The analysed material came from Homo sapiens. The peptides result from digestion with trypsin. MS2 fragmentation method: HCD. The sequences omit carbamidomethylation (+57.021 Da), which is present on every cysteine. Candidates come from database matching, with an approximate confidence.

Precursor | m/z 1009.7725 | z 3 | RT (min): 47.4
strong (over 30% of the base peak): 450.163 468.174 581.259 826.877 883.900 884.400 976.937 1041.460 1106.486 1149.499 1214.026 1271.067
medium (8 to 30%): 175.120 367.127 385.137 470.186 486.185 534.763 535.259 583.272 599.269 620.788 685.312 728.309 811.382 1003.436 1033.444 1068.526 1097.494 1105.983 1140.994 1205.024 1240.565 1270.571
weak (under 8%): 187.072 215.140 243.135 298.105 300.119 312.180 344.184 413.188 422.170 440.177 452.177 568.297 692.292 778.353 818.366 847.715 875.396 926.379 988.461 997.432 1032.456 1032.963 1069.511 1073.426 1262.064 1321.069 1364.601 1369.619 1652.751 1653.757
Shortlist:
  [Acetyl]-EQSTLESEEWNPWEGDEKNEQQHR, probability 0.99
Precursor error: +1.4 ppm
Bond coverage: 17 of 23
From protein: Ribitol-5-phosphate xylosyltransferase 1 (RXYLT1, Q9Y2B1)
Observed mass: 3026.296 Da
Interpreted peaks:
175.12	y1
312.18	y2
568.30	y4
811.38	y6
1068.53	y8
534.76	y8++
1240.57	y10
620.79	y10++
1369.62	y11
685.31	y11++
778.35	y12++
1652.75	y13
826.88	y13++
883.90	y14++
976.94	y15++
1041.46	y16++
1105.98	y17++
1149.50	y18++
1214.03	y19++
1270.57	y20++
1364.60	y22++
300.12	b2
818.37	y13-NH3++
875.40	y14-NH3++
1032.46	y16-H2O++
1140.99	y18-NH3++
1205.02	y19-H2O++
1262.06	y20-NH3++
470.19	b4-H2O
583.27	b5-H2O
187.07	int(EG)
215.14	int(TL)
243.14	int(LE)
344.18	int(TLE)
884.40	y14++ M+1
1032.96	y16-H2O++ M+1
1106.49	y17++ M+1
1271.07	y20++ M+1
1653.76	y13 M+1